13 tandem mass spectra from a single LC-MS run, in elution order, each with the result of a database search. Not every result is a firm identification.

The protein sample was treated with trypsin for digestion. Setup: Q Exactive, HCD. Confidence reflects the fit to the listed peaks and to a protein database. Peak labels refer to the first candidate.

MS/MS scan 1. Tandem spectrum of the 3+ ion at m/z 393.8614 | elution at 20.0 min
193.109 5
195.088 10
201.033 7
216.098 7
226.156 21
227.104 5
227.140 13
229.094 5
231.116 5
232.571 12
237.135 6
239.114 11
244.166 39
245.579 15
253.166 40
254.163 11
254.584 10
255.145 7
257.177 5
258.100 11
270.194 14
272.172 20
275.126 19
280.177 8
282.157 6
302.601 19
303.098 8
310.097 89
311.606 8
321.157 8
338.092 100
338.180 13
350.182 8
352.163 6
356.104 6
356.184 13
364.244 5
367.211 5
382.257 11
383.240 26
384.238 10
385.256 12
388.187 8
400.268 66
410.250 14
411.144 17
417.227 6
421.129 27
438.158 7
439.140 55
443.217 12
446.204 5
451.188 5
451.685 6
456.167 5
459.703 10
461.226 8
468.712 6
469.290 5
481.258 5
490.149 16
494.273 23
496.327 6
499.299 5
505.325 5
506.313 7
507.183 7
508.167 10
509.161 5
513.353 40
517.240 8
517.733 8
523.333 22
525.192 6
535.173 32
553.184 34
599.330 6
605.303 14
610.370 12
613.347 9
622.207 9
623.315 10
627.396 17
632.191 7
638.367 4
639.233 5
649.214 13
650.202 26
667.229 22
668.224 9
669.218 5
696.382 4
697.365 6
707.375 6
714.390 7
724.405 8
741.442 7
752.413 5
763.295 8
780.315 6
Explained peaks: nothing assigned
Suggested sequence: unassigned
Measured neutral mass: 1178.562 Da

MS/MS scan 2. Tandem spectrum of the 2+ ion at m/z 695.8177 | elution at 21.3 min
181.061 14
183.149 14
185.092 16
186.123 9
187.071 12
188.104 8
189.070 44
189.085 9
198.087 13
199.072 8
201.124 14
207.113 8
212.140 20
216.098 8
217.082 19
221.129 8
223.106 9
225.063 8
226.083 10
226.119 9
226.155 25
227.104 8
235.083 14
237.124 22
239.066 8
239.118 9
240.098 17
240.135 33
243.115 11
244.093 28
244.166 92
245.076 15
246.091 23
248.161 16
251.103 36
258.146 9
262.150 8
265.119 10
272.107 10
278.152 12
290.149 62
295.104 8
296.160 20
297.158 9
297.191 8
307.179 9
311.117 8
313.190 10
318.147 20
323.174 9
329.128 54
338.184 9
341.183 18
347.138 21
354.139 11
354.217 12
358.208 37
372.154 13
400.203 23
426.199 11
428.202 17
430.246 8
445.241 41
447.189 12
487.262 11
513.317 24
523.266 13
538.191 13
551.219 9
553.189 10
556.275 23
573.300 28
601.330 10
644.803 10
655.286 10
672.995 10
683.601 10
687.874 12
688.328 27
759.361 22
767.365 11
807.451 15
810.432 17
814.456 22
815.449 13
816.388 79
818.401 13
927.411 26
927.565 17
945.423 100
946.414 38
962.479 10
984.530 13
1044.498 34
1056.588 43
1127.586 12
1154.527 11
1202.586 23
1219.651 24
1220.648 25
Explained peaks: nothing assigned
Suggested sequence: no reliable match
Measured neutral mass: 1389.621 Da

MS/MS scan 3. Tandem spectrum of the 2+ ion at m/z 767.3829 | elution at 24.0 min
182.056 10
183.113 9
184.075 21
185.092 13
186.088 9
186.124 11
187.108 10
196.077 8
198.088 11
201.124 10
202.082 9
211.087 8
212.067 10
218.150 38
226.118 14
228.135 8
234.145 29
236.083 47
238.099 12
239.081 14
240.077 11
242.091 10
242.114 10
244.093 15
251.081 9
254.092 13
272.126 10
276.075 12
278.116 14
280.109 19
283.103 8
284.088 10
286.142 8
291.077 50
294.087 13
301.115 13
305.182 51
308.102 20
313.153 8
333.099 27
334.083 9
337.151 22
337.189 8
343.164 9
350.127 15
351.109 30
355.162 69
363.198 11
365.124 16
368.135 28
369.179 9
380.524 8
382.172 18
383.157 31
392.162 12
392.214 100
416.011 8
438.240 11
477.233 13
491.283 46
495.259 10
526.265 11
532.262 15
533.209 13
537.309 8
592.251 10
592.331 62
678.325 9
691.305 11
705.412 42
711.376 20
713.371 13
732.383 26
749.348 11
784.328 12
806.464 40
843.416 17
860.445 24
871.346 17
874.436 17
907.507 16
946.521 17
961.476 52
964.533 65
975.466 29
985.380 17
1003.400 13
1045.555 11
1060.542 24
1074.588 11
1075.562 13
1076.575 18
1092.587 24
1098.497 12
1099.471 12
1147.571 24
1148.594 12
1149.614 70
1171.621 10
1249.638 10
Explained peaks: 286.142 -> b3; 363.198 -> y3; 369.179 -> b4-H2O; 526.265 -> y4; 711.376 -> y5; 874.436 -> y6; 961.476 -> y7; 1060.542 -> y8; 1147.571 -> y9
Suggested sequence: IGDTSVSYK[Carbamidomethyl]YTSR
Estimated confidence: low
Measured neutral mass: 1532.751 Da

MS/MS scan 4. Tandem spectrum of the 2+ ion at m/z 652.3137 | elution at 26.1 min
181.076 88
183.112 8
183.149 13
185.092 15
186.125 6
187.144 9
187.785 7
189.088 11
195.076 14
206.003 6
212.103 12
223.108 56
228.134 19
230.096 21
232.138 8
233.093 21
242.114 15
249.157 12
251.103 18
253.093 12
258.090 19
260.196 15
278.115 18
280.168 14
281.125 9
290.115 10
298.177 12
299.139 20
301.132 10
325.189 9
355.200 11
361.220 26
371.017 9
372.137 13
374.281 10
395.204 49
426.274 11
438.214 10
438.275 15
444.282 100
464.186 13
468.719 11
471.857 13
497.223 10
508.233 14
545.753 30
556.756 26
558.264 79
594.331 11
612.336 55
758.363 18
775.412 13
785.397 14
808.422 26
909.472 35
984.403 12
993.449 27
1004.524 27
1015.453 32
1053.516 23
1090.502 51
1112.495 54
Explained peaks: 223.108 -> a2; 233.093 -> b2-H2O; 251.103 -> b2; 260.196 -> y2; 280.168 -> internal PSL-H2O; 290.115 -> b3-H2O; 298.177 -> internal PSL; 426.274 -> y4-H2O; 444.282 -> y4; 808.422 -> y7; 909.472 -> y8; 1053.516 -> y10
Suggested sequence: YSGSTSYNPSLK
Estimated confidence: high
Mods: none | Formula: C57H86N14O21 | Mass error: +2.8 ppm | Share of listed intensity explained: 25% | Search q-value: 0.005 | Measured neutral mass: 1302.613 Da

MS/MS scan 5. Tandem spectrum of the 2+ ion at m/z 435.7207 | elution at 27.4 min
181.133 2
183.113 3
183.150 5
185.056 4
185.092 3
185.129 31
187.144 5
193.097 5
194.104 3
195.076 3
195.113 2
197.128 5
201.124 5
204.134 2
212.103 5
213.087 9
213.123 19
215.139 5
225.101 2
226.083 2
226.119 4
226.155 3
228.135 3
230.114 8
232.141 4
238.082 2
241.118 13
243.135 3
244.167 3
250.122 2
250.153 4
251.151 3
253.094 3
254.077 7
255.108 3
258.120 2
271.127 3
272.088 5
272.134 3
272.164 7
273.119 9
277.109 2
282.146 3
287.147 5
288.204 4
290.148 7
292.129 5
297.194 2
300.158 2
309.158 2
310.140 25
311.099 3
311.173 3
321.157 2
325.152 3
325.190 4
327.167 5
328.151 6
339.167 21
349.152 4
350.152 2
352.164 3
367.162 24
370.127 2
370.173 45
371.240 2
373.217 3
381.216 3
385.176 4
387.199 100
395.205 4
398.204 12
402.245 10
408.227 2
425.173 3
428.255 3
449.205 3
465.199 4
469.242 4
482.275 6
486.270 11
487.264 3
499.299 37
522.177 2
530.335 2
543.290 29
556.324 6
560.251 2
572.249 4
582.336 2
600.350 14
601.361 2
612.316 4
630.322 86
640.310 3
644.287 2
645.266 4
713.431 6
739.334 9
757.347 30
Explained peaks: 185.092 -> internal PD-CO; 197.128 -> internal VP; 213.087 -> internal PD; 213.123 -> a2; 241.118 -> b2; 272.134 -> y2-H2O; 273.119 -> y2-NH3; 290.148 -> y2; 300.158 -> a3; 310.140 -> b3-H2O; 328.151 -> b3; 367.162 -> b4-H2O; 370.173 -> y3-NH3; 385.176 -> b4; 387.199 -> y3; 469.242 -> y4-NH3; 486.270 -> y4; 543.290 -> y5; 612.316 -> y6-H2O; 630.322 -> y6
Suggested sequence: [Delta:H(2)C(2)]-VDSGVPDR
Estimated confidence: high
Mods: an acetaldehyde adduct on the N-terminus | Mass error: +2.9 ppm | Share of listed intensity explained: 50% | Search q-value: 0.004 | Measured neutral mass: 869.427 Da

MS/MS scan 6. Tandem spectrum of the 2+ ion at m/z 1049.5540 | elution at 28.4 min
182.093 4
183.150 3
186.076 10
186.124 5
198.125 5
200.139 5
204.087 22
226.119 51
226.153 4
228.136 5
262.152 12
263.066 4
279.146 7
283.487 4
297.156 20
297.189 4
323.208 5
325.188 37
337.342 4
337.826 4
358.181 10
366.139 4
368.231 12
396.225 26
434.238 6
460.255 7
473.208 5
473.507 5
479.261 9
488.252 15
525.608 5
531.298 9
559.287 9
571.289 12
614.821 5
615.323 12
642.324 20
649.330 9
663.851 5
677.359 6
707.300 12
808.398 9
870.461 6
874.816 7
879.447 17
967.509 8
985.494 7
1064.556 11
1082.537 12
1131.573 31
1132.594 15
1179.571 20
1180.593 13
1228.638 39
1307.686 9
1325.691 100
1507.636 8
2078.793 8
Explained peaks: 279.146 -> b3-H2O; 297.156 -> b3; 323.208 -> internal PPK; 325.188 -> internal PQV; 368.231 -> a4; 396.225 -> b4; 488.252 -> internal PQVY; 559.287 -> b5; 614.821 -> y10^2+; 642.324 -> b6-H2O; 649.330 -> y5; 677.359 -> internal PPPKEQ; 870.461 -> b8; 967.509 -> b9; 1131.573 -> y9; 1228.638 -> y10; 1307.686 -> y11-H2O; 1325.691 -> y11
Suggested sequence: APQVYTIPPPKEQMAK[Carbamidomethyl]DK
Estimated confidence: very low
Alternatives: APQVYTIPPPKEQM[Carbamidomethyl]AKDK, very low; APQVYTIPPPKEQMAKD[Carbamidomethyl]K, very low
Measured neutral mass: 2097.093 Da

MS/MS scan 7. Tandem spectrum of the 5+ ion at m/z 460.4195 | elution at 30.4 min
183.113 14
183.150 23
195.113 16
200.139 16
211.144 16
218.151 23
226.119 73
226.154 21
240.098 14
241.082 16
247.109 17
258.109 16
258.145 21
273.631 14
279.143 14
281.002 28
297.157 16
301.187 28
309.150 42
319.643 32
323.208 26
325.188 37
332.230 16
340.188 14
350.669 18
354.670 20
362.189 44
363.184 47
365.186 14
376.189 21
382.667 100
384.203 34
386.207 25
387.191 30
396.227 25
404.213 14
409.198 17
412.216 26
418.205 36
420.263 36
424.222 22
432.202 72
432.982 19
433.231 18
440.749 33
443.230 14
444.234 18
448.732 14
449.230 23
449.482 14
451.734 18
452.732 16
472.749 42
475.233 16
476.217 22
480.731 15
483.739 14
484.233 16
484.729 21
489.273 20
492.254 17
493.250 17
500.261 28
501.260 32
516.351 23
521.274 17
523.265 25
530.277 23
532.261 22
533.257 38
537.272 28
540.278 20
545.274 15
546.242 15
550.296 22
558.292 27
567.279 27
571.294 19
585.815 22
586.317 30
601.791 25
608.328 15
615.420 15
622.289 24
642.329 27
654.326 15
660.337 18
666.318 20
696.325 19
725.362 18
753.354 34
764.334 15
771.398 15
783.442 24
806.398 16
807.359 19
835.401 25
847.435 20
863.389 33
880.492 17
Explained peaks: 258.145 -> y2-H2O; 273.631 -> b4^2+; 309.150 -> b5^2+; 340.188 -> internal PLE; 382.667 -> b6^2+; 386.207 -> y3-H2O; 387.191 -> y3-NH3; 404.213 -> y3; 409.198 -> b3; 432.202 -> b7^2+; 480.731 -> b8^2+; 483.739 -> y8^2+; 537.272 -> b9^2+; 567.279 -> y4; 601.791 -> b10^2+; 666.318 -> b11^2+; 696.325 -> y5; 764.334 -> b6; 807.359 -> y6-NH3; 835.401 -> a7; 863.389 -> b7
Suggested sequence: HRDHAM[Oxidation]VPLEEAAQEYQEK isolated at M+1
Estimated confidence: very high
Mods: oxidation on M6 | Formula: C97H149N29O34S | Share of listed intensity explained: 25% | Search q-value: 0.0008 | Organism: Homo sapiens | Measured neutral mass: 2297.061 Da (M+1 peak)

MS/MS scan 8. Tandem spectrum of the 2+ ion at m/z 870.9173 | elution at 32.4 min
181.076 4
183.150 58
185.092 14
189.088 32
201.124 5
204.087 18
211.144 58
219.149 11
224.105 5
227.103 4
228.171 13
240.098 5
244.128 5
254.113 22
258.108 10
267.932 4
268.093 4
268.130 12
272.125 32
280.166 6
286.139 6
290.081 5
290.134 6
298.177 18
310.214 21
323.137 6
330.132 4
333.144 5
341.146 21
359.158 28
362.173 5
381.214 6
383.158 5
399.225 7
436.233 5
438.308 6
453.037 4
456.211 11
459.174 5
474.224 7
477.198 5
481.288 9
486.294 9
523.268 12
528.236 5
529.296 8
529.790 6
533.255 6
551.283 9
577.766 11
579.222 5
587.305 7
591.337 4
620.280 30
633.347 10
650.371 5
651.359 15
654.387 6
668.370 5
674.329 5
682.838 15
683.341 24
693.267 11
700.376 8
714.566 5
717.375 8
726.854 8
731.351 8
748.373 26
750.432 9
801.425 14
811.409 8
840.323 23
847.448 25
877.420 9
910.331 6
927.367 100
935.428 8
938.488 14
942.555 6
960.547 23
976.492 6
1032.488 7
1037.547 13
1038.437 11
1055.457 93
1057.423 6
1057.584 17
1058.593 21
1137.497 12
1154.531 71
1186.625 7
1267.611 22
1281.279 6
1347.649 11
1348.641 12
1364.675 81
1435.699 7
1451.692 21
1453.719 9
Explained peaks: 183.150 -> internal PI-CO; 185.092 -> internal SP; 189.088 -> b2; 211.144 -> internal PI; 228.171 -> internal VK; 268.130 -> internal TSP-H2O; 272.125 -> b3-H2O; 280.166 -> internal SPI-H2O; 286.139 -> internal TSP; 290.081 -> y2-H2O; 290.134 -> b3; 298.177 -> internal SPI; 310.214 -> internal PIV; 359.158 -> b4-H2O; 399.225 -> b8-NH3^2+; 438.308 -> internal PIVK; 456.211 -> b5-H2O; 474.224 -> b5; 528.236 -> y8^2+; 577.766 -> y9^2+; 579.222 -> y4; 587.305 -> b6; 651.359 -> b12-NH3^2+; 668.370 -> b7-H2O; 674.329 -> y11-NH3^2+; 682.838 -> y11^2+; 683.341 -> y11^2+ M+1; 693.267 -> y5; 717.375 -> b13^2+; 840.323 -> y6; 910.331 -> y7-NH3; 927.367 -> y7; 1038.437 -> y8-NH3; 1055.457 -> y8; 1137.497 -> y9-NH3; 1154.531 -> y9; 1267.611 -> y10; 1347.649 -> y11-NH3; 1348.641 -> y11-NH3 M+1; 1364.675 -> y11; 1451.692 -> y12
Suggested sequence: TSTSPIVKSFNRN[Deamidated]EC[Carbamidomethyl]
Estimated confidence: high
Mods: deamidation on N13 and carbamidomethylation on C15 | Formula: C72H117N21O27S | Mass error: +3.0 ppm | Share of listed intensity explained: 62% | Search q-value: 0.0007 | Measured neutral mass: 1739.820 Da

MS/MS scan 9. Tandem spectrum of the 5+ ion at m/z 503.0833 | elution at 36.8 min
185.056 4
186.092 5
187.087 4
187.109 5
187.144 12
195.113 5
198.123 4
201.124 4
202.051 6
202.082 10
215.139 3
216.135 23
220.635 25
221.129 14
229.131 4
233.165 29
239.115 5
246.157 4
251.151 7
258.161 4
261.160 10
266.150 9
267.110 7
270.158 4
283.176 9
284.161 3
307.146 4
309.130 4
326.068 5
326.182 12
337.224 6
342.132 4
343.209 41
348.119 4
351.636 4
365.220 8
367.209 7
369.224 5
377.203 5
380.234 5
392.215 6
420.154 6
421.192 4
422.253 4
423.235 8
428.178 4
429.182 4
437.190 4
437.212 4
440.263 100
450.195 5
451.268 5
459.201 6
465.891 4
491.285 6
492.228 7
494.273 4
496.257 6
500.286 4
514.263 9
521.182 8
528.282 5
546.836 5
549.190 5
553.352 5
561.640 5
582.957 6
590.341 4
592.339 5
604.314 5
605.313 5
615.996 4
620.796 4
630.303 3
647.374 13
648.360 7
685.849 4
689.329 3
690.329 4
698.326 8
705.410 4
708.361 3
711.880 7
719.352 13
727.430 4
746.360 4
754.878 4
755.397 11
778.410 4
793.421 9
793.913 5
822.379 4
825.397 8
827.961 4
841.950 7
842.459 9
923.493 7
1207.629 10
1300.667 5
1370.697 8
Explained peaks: 220.635 -> y4^2+; 229.131 -> y2-NH3; 233.165 -> a2; 246.157 -> y2; 261.160 -> b2; 266.150 -> internal PPA; 326.182 -> y3-NH3; 342.132 -> internal PN[Deamidated]E; 343.209 -> y3; 365.220 -> internal PPAV; 422.253 -> y4-H2O; 423.235 -> y4-NH3; 440.263 -> y4; 494.273 -> internal EVHK; 528.282 -> internal PPAVY; 553.352 -> y5; 561.640 -> b15^3+; 615.996 -> b16^3+; 841.950 -> b15^2+; 842.459 -> b15^2+ M+1; 923.493 -> b16^2+
Suggested sequence: FISKPN[Deamidated]EVHKHPPAVYLLPPAR
Estimated confidence: moderate
Measured neutral mass: 2510.380 Da

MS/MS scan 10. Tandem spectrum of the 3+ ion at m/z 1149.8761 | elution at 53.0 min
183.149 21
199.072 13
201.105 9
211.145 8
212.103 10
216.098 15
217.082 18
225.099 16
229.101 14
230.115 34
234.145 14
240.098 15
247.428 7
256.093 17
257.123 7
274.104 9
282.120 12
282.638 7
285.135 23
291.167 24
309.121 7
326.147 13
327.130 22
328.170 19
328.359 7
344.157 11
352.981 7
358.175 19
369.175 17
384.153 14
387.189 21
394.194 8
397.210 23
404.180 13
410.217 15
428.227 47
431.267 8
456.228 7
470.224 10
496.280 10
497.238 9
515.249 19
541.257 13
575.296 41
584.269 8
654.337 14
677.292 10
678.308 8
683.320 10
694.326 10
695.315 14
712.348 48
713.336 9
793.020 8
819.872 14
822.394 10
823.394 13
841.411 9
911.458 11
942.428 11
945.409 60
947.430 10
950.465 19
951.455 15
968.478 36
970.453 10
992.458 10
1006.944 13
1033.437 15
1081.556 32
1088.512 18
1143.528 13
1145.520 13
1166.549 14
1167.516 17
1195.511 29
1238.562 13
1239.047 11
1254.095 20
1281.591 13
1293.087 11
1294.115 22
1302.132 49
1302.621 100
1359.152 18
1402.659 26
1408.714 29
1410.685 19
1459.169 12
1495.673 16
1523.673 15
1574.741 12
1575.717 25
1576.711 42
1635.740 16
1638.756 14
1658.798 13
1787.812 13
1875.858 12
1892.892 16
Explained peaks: 256.093 -> internal GDT-H2O; 257.123 -> internal GAQ; 274.104 -> internal GDT; 282.120 -> internal HSG; 291.167 -> y3; 326.147 -> internal QQS-H2O; 328.170 -> internal PMV; 344.157 -> internal QQS; 358.175 -> internal TQQ; 369.175 -> b4-H2O; 387.189 -> b4; 410.217 -> y4-H2O; 428.227 -> y4; 456.228 -> y8^2+; 497.238 -> b5-H2O; 515.249 -> b5; 575.296 -> y5; 695.315 -> y6-NH3; 712.348 -> y6; 822.394 -> y7-H2O; 823.394 -> y7-NH3; 911.458 -> y8; 950.465 -> y9-H2O; 951.455 -> y9-NH3; 968.478 -> y9; 1081.556 -> y10; 1143.528 -> precursor-H2O^3+; 1254.095 -> y22^2+; 1302.621 -> y23^2+; 1359.152 -> y24^2+; 1402.659 -> y25^2+; 1408.714 -> y13; 1638.756 -> y29^2+; 1658.798 -> y15; 1875.858 -> b17
Suggested sequence: LGDTQQSIPGN[Deamidated]EERFDSYPMVLGAQHFHSGK isolated at M+1
Estimated confidence: high
Mods: deamidation on N11 | Formula: C150H224N42O50S | Share of listed intensity explained: 43% | Organism: Homo sapiens | Measured neutral mass: 3446.606 Da (M+1 peak)

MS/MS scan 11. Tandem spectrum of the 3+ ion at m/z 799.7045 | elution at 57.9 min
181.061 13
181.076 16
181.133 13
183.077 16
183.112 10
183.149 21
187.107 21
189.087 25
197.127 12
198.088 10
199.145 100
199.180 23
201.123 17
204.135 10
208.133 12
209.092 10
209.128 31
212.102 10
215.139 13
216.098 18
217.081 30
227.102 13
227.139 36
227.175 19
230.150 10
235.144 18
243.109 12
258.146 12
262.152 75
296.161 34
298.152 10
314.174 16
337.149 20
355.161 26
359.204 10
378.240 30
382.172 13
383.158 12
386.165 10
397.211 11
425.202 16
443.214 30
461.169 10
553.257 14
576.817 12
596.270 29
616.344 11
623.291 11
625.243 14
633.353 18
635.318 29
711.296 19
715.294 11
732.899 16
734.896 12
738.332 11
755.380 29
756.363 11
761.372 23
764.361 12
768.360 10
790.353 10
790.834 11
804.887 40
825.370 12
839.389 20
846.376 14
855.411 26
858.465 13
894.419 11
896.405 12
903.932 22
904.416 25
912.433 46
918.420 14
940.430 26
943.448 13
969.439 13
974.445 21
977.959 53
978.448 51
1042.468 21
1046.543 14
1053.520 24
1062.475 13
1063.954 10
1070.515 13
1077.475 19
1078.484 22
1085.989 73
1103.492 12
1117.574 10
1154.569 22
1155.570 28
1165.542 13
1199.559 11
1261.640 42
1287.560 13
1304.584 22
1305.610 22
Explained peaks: 199.145 -> a2; 209.128 -> b2-H2O; 227.139 -> b2; 262.152 -> y2; 296.161 -> b3-H2O; 314.174 -> b3; 425.202 -> b4-H2O; 443.214 -> b4; 635.318 -> y5; 761.372 -> y13^2+; 764.361 -> y6; 804.887 -> y14^2+; 855.411 -> y15^2+; 912.433 -> y16^2+; 969.439 -> y17-NH3^2+; 977.959 -> y17^2+; 1042.468 -> y18^2+; 1077.475 -> y19-NH3^2+; 1085.989 -> y19^2+; 1103.492 -> b20-NH3^2+; 1304.584 -> y11-NH3
Suggested sequence: [Delta:H(2)C(2)]-LSSEMNTSTVNSAREELMESR
Estimated confidence: high
Mods: an acetaldehyde adduct on the N-terminus | Mass error: -1.3 ppm | Share of listed intensity explained: 36% | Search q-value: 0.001 | Organism: Homo sapiens | Measured neutral mass: 2396.092 Da

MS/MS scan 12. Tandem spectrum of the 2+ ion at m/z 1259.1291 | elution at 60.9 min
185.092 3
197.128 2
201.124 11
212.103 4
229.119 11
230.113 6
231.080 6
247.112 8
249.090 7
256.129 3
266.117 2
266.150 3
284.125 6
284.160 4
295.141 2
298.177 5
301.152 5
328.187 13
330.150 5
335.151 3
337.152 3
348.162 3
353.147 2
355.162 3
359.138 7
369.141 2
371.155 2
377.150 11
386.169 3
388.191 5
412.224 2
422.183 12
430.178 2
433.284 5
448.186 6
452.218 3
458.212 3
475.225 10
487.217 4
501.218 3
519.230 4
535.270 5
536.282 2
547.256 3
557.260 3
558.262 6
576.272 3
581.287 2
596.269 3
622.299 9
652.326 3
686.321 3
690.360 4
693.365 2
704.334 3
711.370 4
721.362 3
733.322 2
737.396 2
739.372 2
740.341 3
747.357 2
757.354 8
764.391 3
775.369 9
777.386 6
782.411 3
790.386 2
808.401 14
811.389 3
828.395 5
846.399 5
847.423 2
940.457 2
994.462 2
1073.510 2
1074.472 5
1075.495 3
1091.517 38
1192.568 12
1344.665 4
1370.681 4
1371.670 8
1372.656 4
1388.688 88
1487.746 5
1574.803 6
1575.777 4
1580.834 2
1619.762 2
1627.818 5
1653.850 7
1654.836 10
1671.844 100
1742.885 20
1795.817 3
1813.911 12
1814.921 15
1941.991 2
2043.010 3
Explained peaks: 201.124 -> a2; 229.119 -> b2; 256.129 -> internal TPG; 284.125 -> internal PGE; 298.177 -> internal VTP; 301.152 -> internal TQA; 328.187 -> b3; 330.150 -> internal VM[Oxidation]T-H2O; 335.151 -> y2; 348.162 -> internal VM[Oxidation]T; 359.138 -> internal M[Oxidation]TQ-H2O; 371.155 -> internal PGES; 377.150 -> internal M[Oxidation]TQ; 422.183 -> y3; 448.186 -> internal M[Oxidation]TQA; 475.225 -> b4; 535.270 -> y4; 557.260 -> internal PGESVS; 558.262 -> b5-H2O; 576.272 -> b5; 622.299 -> y5; 686.321 -> b6-H2O; 704.334 -> b6; 711.370 -> b7-CH4SO; 721.362 -> y6; 757.354 -> b7-H2O; 764.391 -> y15-NH3^2+; 775.369 -> b7; 790.386 -> y7-H2O; 808.401 -> y7; 994.462 -> y9; 1073.510 -> y10-H2O; 1091.517 -> y10; 1192.568 -> y11; 1742.885 -> y17; 1813.911 -> y18; 1814.921 -> y18 M+1; 1941.991 -> y19; 2043.010 -> y20
Suggested sequence: DIVM[Oxidation]TQATPS[Dehydrated]ALVTPGESVSISC[Carbamidomethyl]R
Estimated confidence: low
Alternatives: DIVM[Oxidation]TQT[Dehydrated]APSALVTPGESVSISC[Carbamidomethyl]R, very low; DIVM[Oxidation]TQTAPS[Dehydrated]ALVTPGESVSISC[Carbamidomethyl]R, very low
Measured neutral mass: 2516.244 Da

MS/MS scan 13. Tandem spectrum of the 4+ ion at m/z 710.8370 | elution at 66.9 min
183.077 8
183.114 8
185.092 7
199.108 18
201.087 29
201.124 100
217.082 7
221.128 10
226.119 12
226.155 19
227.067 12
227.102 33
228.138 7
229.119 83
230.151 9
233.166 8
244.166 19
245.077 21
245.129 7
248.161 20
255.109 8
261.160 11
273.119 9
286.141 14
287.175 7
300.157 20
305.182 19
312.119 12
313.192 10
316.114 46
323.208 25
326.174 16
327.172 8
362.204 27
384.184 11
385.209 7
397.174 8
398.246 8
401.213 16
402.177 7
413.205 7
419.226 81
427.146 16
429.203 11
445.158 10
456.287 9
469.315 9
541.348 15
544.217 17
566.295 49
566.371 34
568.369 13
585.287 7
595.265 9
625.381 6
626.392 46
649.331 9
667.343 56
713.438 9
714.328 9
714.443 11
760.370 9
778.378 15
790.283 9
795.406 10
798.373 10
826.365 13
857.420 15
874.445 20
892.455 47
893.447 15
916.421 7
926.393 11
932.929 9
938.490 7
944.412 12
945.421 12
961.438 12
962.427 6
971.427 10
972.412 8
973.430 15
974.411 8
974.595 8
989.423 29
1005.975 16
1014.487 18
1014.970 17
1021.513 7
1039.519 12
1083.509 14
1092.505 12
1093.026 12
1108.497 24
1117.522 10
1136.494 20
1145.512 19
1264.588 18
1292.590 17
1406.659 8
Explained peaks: 201.124 -> a2; 229.119 -> b2; 230.151 -> y2-H2O; 248.161 -> y2; 273.119 -> internal GGGT; 286.141 -> internal DLG; 287.175 -> y3-H2O; 300.157 -> b3; 305.182 -> y3; 316.114 -> internal AED; 362.204 -> y4; 385.209 -> internal DLGV; 401.213 -> y5-H2O; 419.226 -> y5; 429.203 -> b4; 445.158 -> internal EAED; 544.217 -> b5; 566.295 -> y6; 649.331 -> y7-H2O; 667.343 -> y7; 714.328 -> b7; 932.929 -> y17^2+; 1083.509 -> y20-H2O^2+; 1092.505 -> y20^2+
Suggested sequence: VEAEDLGVYFC[Carbamidomethyl]SQSTH[Carbamidomethyl]VPPTFGGGTK
Estimated confidence: moderate
Measured neutral mass: 2839.319 Da